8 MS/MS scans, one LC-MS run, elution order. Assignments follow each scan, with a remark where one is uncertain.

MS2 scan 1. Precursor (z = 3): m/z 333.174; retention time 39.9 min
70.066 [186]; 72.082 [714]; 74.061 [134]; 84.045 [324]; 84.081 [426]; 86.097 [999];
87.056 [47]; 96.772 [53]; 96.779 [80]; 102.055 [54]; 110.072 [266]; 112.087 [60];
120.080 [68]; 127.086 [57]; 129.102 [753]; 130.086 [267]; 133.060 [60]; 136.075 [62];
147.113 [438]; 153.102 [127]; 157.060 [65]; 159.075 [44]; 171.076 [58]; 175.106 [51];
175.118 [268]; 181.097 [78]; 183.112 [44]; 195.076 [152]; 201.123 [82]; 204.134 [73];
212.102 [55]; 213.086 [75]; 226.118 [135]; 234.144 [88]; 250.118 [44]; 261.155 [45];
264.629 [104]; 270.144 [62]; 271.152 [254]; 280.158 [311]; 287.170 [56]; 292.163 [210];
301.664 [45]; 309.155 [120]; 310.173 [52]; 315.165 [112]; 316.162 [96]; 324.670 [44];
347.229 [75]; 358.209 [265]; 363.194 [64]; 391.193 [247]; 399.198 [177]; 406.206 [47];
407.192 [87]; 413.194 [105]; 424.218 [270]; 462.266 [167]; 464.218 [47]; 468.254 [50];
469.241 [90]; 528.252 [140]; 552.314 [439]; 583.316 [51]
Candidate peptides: {"(+42.01)-AKDIM(+15.99)FSK": 0.70}
Fragment annotation:
70.066 [186] <n/a>; 72.082 [714] <n/a>; 74.061 [134] <y1++>; 84.045 [324] <n/a>; 84.081 [426] <K-NH3 immonium>; 86.097 [999] <L/I immonium>;
87.056 [47] <n/a>; 96.772 [53] <n/a>; 96.779 [80] <n/a>; 102.055 [54] <n/a>; 110.072 [266] <n/a>; 112.087 [60] <n/a>;
120.080 [68] <F immonium>; 127.086 [57] <n/a>; 129.102 [753] <y1-H2O>; 130.086 [267] <y1-NH3>; 133.060 [60] <n/a>; 136.075 [62] <n/a>;
147.113 [438] <y1>; 153.102 [127] <n/a>; 157.060 [65] <n/a>; 159.075 [44] <n/a>; 171.076 [58] <n/a>; 175.106 [51] <n/a>;
175.118 [268] <n/a>; 181.097 [78] <n/a>; 183.112 [44] <n/a>; 195.076 [152] <n/a>; 201.123 [82] <n/a>; 204.134 [73] <n/a>;
212.102 [55] <n/a>; 213.086 [75] <n/a>; 226.118 [135] <n/a>; 234.144 [88] <y2>; 250.118 [44] <n/a>; 261.155 [45] <n/a>;
264.629 [104] <y4++>; 270.144 [62] <n/a>; 271.152 [254] <n/a>; 280.158 [311] <n/a>; 287.170 [56] <n/a>; 292.163 [210] <n/a>;
301.664 [45] <n/a>; 309.155 [120] <b5++>; 310.173 [52] <n/a>; 315.165 [112] <n/a>; 316.162 [96] <n/a>; 324.670 [44] <n/a>;
347.229 [75] <n/a>; 358.209 [265] <n/a>; 363.194 [64] <n/a>; 391.193 [247] <n/a>; 399.198 [177] <n/a>; 406.206 [47] <n/a>;
407.192 [87] <n/a>; 413.194 [105] <n/a>; 424.218 [270] <n/a>; 462.266 [167] <n/a>; 464.218 [47] <n/a>; 468.254 [50] <n/a>;
469.241 [90] <n/a>; 528.252 [140] <y4>; 552.314 [439] <n/a>; 583.316 [51] <n/a>

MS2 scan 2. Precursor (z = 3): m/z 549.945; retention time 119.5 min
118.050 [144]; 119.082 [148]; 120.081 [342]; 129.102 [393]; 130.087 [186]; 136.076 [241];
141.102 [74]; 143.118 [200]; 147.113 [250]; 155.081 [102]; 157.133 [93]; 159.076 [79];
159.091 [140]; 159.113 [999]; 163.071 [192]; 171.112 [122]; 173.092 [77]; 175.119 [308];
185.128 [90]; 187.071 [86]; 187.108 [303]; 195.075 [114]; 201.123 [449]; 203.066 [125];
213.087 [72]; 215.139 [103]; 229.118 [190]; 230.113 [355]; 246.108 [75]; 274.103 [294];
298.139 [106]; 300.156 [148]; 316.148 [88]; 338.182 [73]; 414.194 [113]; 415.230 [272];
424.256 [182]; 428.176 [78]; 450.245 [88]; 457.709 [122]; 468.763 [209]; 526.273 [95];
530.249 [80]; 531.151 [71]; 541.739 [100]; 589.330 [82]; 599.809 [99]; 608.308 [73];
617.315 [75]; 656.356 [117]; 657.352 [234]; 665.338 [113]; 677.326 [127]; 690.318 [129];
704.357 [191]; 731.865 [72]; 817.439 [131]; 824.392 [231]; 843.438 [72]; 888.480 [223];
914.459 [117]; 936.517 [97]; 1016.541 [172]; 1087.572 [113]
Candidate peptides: {"SVSDATAQAIDK(+58.01)EVR": 0.70}
Fragment annotation:
118.050 [144] <n/a>; 119.082 [148] <n/a>; 120.081 [342] <n/a>; 129.102 [393] <n/a>; 130.087 [186] <n/a>; 136.076 [241] <n/a>;
141.102 [74] <n/a>; 143.118 [200] <n/a>; 147.113 [250] <n/a>; 155.081 [102] <n/a>; 157.133 [93] <n/a>; 159.076 [79] <n/a>;
159.091 [140] <n/a>; 159.113 [999] <a2>; 163.071 [192] <n/a>; 171.112 [122] <n/a>; 173.092 [77] <n/a>; 175.119 [308] <y1>;
185.128 [90] <n/a>; 187.071 [86] <n/a>; 187.108 [303] <b2>; 195.075 [114] <n/a>; 201.123 [449] <n/a>; 203.066 [125] <n/a>;
213.087 [72] <n/a>; 215.139 [103] <n/a>; 229.118 [190] <n/a>; 230.113 [355] <n/a>; 246.108 [75] <n/a>; 274.103 [294] <internal SDA>;
298.139 [106] <n/a>; 300.156 [148] <internal AID>; 316.148 [88] <n/a>; 338.182 [73] <n/a>; 414.194 [113] <n/a>; 415.230 [272] <n/a>;
424.256 [182] <n/a>; 428.176 [78] <n/a>; 450.245 [88] <n/a>; 457.709 [122] <n/a>; 468.763 [209] <n/a>; 526.273 [95] <n/a>;
530.249 [80] <internal DK(+58.01)EV>; 531.151 [71] <n/a>; 541.739 [100] <n/a>; 589.330 [82] <y4>; 599.809 [99] <n/a>; 608.308 [73] <n/a>;
617.315 [75] <n/a>; 656.356 [117] <n/a>; 657.352 [234] <n/a>; 665.338 [113] <n/a>; 677.326 [127] <n/a>; 690.318 [129] <n/a>;
704.357 [191] <y5>; 731.865 [72] <n/a>; 817.439 [131] <y6>; 824.392 [231] <n/a>; 843.438 [72] <n/a>; 888.480 [223] <y7>;
914.459 [117] <n/a>; 936.517 [97] <n/a>; 1016.541 [172] <y8>; 1087.572 [113] <y9>

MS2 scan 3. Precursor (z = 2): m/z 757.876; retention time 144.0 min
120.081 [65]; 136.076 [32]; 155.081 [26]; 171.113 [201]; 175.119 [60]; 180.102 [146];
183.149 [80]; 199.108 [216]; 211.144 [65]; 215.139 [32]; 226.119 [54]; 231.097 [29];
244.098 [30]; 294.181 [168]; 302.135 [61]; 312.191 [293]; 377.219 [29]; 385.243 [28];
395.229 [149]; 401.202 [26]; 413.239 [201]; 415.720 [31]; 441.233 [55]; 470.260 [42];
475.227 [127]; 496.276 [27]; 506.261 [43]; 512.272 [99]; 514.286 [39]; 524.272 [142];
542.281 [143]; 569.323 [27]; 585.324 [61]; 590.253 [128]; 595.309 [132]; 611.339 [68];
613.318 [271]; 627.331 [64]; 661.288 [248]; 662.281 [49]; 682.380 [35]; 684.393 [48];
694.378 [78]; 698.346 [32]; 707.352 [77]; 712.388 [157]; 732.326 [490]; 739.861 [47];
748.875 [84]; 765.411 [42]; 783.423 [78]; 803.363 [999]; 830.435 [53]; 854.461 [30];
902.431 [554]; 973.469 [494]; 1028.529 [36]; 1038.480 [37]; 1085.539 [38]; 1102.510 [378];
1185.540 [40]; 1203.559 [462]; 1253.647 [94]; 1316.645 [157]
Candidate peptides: {"TPLTEAVAAADS(+27.99)QGR": 0.85}
Chemical formula: C62H103N19O25
Intensity explained: 88%
Fragment annotation:
120.081 [65] <n/a>; 136.076 [32] <n/a>; 155.081 [26] <n/a>; 171.113 [201] <a2>; 175.119 [60] <y1>; 180.102 [146] <n/a>;
183.149 [80] <internal PL-CO>; 199.108 [216] <b2>; 211.144 [65] <internal PL>; 215.139 [32] <internal LT>; 226.119 [54] <n/a>; 231.097 [29] <internal TE>;
244.098 [30] <n/a>; 294.181 [168] <b3-H2O>; 302.135 [61] <internal TEA>; 312.191 [293] <b3>; 377.219 [29] <n/a>; 385.243 [28] <a4>;
395.229 [149] <b4-H2O>; 401.202 [26] <internal TEAV>; 413.239 [201] <b4>; 415.720 [31] <n/a>; 441.233 [55] <internal PLTE>; 470.260 [42] <n/a>;
475.227 [127] <y4>; 496.276 [27] <n/a>; 506.261 [43] <n/a>; 512.272 [99] <internal PLTEA>; 514.286 [39] <a5>; 524.272 [142] <b5-H2O>;
542.281 [143] <b5>; 569.323 [27] <n/a>; 585.324 [61] <a6>; 590.253 [128] <y5>; 595.309 [132] <b6-H2O>; 611.339 [68] <internal PLTEAV>;
613.318 [271] <b6>; 627.331 [64] <n/a>; 661.288 [248] <y6>; 662.281 [49] <n/a>; 682.380 [35] <n/a>; 684.393 [48] <a7>;
694.378 [78] <b7-H2O>; 698.346 [32] <y14-H2O++>; 707.352 [77] <y14++>; 712.388 [157] <b7>; 732.326 [490] <y7>; 739.861 [47] <n/a>;
748.875 [84] <prec-H2O++>; 765.411 [42] <b8-H2O>; 783.423 [78] <b8>; 803.363 [999] <y8>; 830.435 [53] <n/a>; 854.461 [30] <b9>;
902.431 [554] <y9>; 973.469 [494] <y10>; 1028.529 [36] <n/a>; 1038.480 [37] <n/a>; 1085.539 [38] <n/a>; 1102.510 [378] <y11>;
1185.540 [40] <y12-H2O>; 1203.559 [462] <y12>; 1253.647 [94] <n/a>; 1316.645 [157] <y13>

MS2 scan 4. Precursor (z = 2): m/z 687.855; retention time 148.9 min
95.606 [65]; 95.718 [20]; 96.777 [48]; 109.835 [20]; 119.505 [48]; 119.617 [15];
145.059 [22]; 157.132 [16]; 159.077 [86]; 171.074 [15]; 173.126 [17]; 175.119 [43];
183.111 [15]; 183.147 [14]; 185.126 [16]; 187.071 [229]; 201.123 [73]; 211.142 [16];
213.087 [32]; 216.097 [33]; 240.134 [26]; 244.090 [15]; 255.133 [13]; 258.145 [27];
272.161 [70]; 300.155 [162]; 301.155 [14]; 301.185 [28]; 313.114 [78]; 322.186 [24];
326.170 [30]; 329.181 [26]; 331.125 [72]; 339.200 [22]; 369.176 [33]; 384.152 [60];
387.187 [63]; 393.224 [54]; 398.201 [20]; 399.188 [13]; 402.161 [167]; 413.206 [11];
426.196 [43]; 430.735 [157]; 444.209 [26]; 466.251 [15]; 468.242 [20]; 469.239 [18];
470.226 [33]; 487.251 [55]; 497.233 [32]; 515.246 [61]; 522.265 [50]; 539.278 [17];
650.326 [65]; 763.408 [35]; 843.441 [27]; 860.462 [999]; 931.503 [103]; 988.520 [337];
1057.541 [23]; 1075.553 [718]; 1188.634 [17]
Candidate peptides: no confident match

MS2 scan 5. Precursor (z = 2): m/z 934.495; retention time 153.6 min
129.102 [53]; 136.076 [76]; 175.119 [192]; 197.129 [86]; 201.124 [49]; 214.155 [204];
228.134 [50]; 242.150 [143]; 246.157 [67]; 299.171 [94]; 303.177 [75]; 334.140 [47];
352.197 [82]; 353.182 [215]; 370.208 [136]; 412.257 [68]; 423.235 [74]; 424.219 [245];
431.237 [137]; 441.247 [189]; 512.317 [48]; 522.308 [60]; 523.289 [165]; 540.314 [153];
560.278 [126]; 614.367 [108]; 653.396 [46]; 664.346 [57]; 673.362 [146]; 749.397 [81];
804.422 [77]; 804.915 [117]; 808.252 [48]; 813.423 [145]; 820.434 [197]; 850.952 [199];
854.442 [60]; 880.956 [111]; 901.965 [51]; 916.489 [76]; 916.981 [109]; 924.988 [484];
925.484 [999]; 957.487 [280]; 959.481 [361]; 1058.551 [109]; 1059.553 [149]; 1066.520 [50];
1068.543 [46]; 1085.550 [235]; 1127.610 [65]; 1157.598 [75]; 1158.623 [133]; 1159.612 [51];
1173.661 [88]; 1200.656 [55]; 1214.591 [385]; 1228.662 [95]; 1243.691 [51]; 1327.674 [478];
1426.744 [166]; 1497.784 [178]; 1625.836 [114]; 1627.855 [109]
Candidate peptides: {"QLQAVIEQHFLEQGAR at M+1": 0.99}
Chemical formula: C82H131N25O25
Intensity explained: 72%
Fragment annotation:
129.102 [53] <n/a>; 136.076 [76] <n/a>; 175.119 [192] <y1>; 197.129 [86] <n/a>; 201.124 [49] <n/a>; 214.155 [204] <a2>;
228.134 [50] <n/a>; 242.150 [143] <b2>; 246.157 [67] <y2>; 299.171 [94] <internal QAV>; 303.177 [75] <y3>; 334.140 [47] <n/a>;
352.197 [82] <b3-H2O>; 353.182 [215] <b3-NH3>; 370.208 [136] <b3>; 412.257 [68] <internal LQAV>; 423.235 [74] <b4-H2O>; 424.219 [245] <b4-NH3>;
431.237 [137] <y4>; 441.247 [189] <b4>; 512.317 [48] <a5>; 522.308 [60] <b5-H2O>; 523.289 [165] <b5-NH3>; 540.314 [153] <b5>;
560.278 [126] <y5>; 614.367 [108] <n/a>; 653.396 [46] <b6>; 664.346 [57] <y11++>; 673.362 [146] <y6>; 749.397 [81] <y13++>;
804.422 [77] <y14-H2O++>; 804.915 [117] <y14-NH3++>; 808.252 [48] <n/a>; 813.423 [145] <y14++>; 820.434 [197] <y7>; 850.952 [199] <n/a>;
854.442 [60] <n/a>; 880.956 [111] <n/a>; 901.965 [51] <n/a>; 916.489 [76] <n/a>; 916.981 [109] <n/a>; 924.988 [484] <prec-H2O++>;
925.484 [999] <prec-NH3++>; 957.487 [280] <y8>; 959.481 [361] <n/a>; 1058.551 [109] <n/a>; 1059.553 [149] <n/a>; 1066.520 [50] <n/a>;
1068.543 [46] <n/a>; 1085.550 [235] <y9>; 1127.610 [65] <n/a>; 1157.598 [75] <n/a>; 1158.623 [133] <n/a>; 1159.612 [51] <n/a>;
1173.661 [88] <n/a>; 1200.656 [55] <n/a>; 1214.591 [385] <y10>; 1228.662 [95] <n/a>; 1243.691 [51] <n/a>; 1327.674 [478] <y11>;
1426.744 [166] <y12>; 1497.784 [178] <y13>; 1625.836 [114] <y14>; 1627.855 [109] <n/a>

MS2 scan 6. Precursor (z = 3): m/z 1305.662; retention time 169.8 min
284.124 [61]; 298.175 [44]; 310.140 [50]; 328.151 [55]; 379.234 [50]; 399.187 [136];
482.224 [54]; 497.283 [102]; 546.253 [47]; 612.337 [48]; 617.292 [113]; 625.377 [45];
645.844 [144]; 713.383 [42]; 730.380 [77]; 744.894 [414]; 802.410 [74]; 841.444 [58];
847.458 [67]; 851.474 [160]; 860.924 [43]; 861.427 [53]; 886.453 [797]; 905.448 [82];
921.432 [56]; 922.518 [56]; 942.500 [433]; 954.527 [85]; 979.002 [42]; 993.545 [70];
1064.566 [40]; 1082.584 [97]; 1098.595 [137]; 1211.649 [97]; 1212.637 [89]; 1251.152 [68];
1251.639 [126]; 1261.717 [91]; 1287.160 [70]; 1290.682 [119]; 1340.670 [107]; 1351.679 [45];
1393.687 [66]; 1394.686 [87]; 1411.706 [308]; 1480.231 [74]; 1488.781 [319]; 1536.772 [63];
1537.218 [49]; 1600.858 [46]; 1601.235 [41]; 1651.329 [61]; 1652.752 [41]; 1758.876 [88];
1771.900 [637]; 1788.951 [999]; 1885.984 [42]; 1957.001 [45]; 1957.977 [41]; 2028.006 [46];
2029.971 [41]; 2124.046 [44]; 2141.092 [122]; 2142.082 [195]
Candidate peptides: {"VVVVEEC(+57.02)MKTGGIGAELIALITEHC(+57.02)FDDLDARPVR at M+2": 0.50}
Fragment annotation:
284.124 [61] <n/a>; 298.175 [44] <n/a>; 310.140 [50] <n/a>; 328.151 [55] <n/a>; 379.234 [50] <n/a>; 399.187 [136] <n/a>;
482.224 [54] <n/a>; 497.283 [102] <n/a>; 546.253 [47] <n/a>; 612.337 [48] <n/a>; 617.292 [113] <n/a>; 625.377 [45] <n/a>;
645.844 [144] <n/a>; 713.383 [42] <n/a>; 730.380 [77] <b14++>; 744.894 [414] <n/a>; 802.410 [74] <n/a>; 841.444 [58] <n/a>;
847.458 [67] <n/a>; 851.474 [160] <n/a>; 860.924 [43] <n/a>; 861.427 [53] <n/a>; 886.453 [797] <n/a>; 905.448 [82] <n/a>;
921.432 [56] <n/a>; 922.518 [56] <n/a>; 942.500 [433] <n/a>; 954.527 [85] <n/a>; 979.002 [42] <b19++>; 993.545 [70] <n/a>;
1064.566 [40] <n/a>; 1082.584 [97] <n/a>; 1098.595 [137] <n/a>; 1211.649 [97] <n/a>; 1212.637 [89] <n/a>; 1251.152 [68] <n/a>;
1251.639 [126] <n/a>; 1261.717 [91] <n/a>; 1287.160 [70] <n/a>; 1290.682 [119] <n/a>; 1340.670 [107] <n/a>; 1351.679 [45] <n/a>;
1393.687 [66] <n/a>; 1394.686 [87] <n/a>; 1411.706 [308] <y26-NH3++>; 1480.231 [74] <n/a>; 1488.781 [319] <n/a>; 1536.772 [63] <n/a>;
1537.218 [49] <n/a>; 1600.858 [46] <n/a>; 1601.235 [41] <n/a>; 1651.329 [61] <n/a>; 1652.752 [41] <n/a>; 1758.876 [88] <y31++>;
1771.900 [637] <b32++>; 1788.951 [999] <n/a>; 1885.984 [42] <b18>; 1957.001 [45] <b19>; 1957.977 [41] <n/a>; 2028.006 [46] <y17>;
2029.971 [41] <n/a>; 2124.046 [44] <y18-NH3>; 2141.092 [122] <y18>; 2142.082 [195] <y18 iso1>

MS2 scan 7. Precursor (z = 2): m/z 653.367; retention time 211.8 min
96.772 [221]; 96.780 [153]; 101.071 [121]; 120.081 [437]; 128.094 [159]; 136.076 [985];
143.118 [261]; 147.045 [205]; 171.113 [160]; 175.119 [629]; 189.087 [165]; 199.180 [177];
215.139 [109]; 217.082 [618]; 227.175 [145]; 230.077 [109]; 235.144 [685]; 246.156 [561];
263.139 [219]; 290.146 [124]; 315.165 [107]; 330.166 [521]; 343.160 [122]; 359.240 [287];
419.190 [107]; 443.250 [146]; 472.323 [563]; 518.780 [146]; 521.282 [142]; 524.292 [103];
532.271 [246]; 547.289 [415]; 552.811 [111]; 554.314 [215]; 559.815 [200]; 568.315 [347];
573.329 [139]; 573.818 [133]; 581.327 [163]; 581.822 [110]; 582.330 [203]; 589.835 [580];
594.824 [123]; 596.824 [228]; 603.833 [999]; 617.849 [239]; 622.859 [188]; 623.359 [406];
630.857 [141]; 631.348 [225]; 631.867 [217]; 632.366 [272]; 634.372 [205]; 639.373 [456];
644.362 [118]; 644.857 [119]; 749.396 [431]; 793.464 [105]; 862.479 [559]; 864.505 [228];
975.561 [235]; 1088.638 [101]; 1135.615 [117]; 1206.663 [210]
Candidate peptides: {"SELILDIFAQR at M+1": 0.99}
Chemical formula: C59H97N15O18
Intensity explained: 25%
Fragment annotation:
96.772 [221] <n/a>; 96.780 [153] <n/a>; 101.071 [121] <Q immonium>; 120.081 [437] <F immonium>; 128.094 [159] <n/a>; 136.076 [985] <n/a>;
143.118 [261] <n/a>; 147.045 [205] <n/a>; 171.113 [160] <n/a>; 175.119 [629] <y1>; 189.087 [165] <a2>; 199.180 [177] <n/a>;
215.139 [109] <n/a>; 217.082 [618] <b2>; 227.175 [145] <n/a>; 230.077 [109] <n/a>; 235.144 [685] <n/a>; 246.156 [561] <n/a>;
263.139 [219] <n/a>; 290.146 [124] <n/a>; 315.165 [107] <n/a>; 330.166 [521] <b3>; 343.160 [122] <n/a>; 359.240 [287] <n/a>;
419.190 [107] <n/a>; 443.250 [146] <b4>; 472.323 [563] <n/a>; 518.780 [146] <n/a>; 521.282 [142] <y4>; 524.292 [103] <n/a>;
532.271 [246] <n/a>; 547.289 [415] <n/a>; 552.811 [111] <n/a>; 554.314 [215] <n/a>; 559.815 [200] <n/a>; 568.315 [347] <n/a>;
573.329 [139] <n/a>; 573.818 [133] <n/a>; 581.327 [163] <n/a>; 581.822 [110] <n/a>; 582.330 [203] <n/a>; 589.835 [580] <n/a>;
594.824 [123] <n/a>; 596.824 [228] <n/a>; 603.833 [999] <n/a>; 617.849 [239] <n/a>; 622.859 [188] <n/a>; 623.359 [406] <n/a>;
630.857 [141] <n/a>; 631.348 [225] <n/a>; 631.867 [217] <n/a>; 632.366 [272] <n/a>; 634.372 [205] <y5>; 639.373 [456] <n/a>;
644.362 [118] <n/a>; 644.857 [119] <n/a>; 749.396 [431] <y6>; 793.464 [105] <n/a>; 862.479 [559] <y7>; 864.505 [228] <n/a>;
975.561 [235] <y8>; 1088.638 [101] <y9>; 1135.615 [117] <n/a>; 1206.663 [210] <n/a>

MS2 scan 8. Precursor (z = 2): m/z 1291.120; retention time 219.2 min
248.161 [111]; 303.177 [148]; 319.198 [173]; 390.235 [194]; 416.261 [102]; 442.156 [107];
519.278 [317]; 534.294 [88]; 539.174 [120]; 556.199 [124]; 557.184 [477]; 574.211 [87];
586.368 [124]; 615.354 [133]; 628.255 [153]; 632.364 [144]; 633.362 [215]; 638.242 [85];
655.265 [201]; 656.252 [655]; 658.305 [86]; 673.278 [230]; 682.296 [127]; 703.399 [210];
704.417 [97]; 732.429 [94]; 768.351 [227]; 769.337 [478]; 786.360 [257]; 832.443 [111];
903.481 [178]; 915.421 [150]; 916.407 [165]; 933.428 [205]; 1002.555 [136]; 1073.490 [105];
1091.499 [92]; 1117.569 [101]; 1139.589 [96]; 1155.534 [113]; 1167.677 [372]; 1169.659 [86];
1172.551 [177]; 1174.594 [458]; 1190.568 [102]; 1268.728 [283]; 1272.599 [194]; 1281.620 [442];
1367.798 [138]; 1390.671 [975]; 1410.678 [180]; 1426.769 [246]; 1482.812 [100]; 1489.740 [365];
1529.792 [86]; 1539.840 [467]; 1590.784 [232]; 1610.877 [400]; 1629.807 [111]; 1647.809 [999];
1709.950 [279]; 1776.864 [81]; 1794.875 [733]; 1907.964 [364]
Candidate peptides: {"QTGGDDVLFGTVTN(+0.98)GDVAEAIEAATK at M+1": 0.90}
Chemical formula: C109H174N28O44
Intensity explained: 72%
Fragment annotation:
248.161 [111] <y2>; 303.177 [148] <n/a>; 319.198 [173] <y3>; 390.235 [194] <y4>; 416.261 [102] <n/a>; 442.156 [107] <b5-NH3>;
519.278 [317] <y5>; 534.294 [88] <n/a>; 539.174 [120] <n/a>; 556.199 [124] <b6-H2O>; 557.184 [477] <b6-NH3>; 574.211 [87] <b6>;
586.368 [124] <n/a>; 615.354 [133] <n/a>; 628.255 [153] <n/a>; 632.364 [144] <y6>; 633.362 [215] <y6 iso1>; 638.242 [85] <n/a>;
655.265 [201] <b7-H2O>; 656.252 [655] <b7-NH3>; 658.305 [86] <n/a>; 673.278 [230] <b7>; 682.296 [127] <n/a>; 703.399 [210] <y7>;
704.417 [97] <n/a>; 732.429 [94] <n/a>; 768.351 [227] <b8-H2O>; 769.337 [478] <b8-NH3>; 786.360 [257] <b8>; 832.443 [111] <y8>;
903.481 [178] <y9>; 915.421 [150] <b9-H2O>; 916.407 [165] <b9-NH3>; 933.428 [205] <b9>; 1002.555 [136] <y10>; 1073.490 [105] <b11-H2O>;
1091.499 [92] <b11>; 1117.569 [101] <y11>; 1139.589 [96] <n/a>; 1155.534 [113] <n/a>; 1167.677 [372] <n/a>; 1169.659 [86] <n/a>;
1172.551 [177] <b12-H2O>; 1174.594 [458] <y12>; 1190.568 [102] <b12>; 1268.728 [283] <n/a>; 1272.599 [194] <y13-NH3>; 1281.620 [442] <prec-H2O++>;
1367.798 [138] <n/a>; 1390.671 [975] <y14>; 1410.678 [180] <n/a>; 1426.769 [246] <n/a>; 1482.812 [100] <n/a>; 1489.740 [365] <y15>;
1529.792 [86] <n/a>; 1539.840 [467] <n/a>; 1590.784 [232] <y16>; 1610.877 [400] <n/a>; 1629.807 [111] <y17-H2O>; 1647.809 [999] <y17>;
1709.950 [279] <n/a>; 1776.864 [81] <y18-H2O>; 1794.875 [733] <y18>; 1907.964 [364] <y19>

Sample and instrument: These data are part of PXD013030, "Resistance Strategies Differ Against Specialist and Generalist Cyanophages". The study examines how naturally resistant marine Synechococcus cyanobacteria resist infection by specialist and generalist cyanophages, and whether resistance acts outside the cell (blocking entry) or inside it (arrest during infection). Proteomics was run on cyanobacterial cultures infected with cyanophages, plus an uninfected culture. Conditions of this sample: organism: Synechococcus; treatment: cyanophage infection. The proteins were cleaved with trypsin. Fragmentation by HCD; spectra measured on Q Exactive.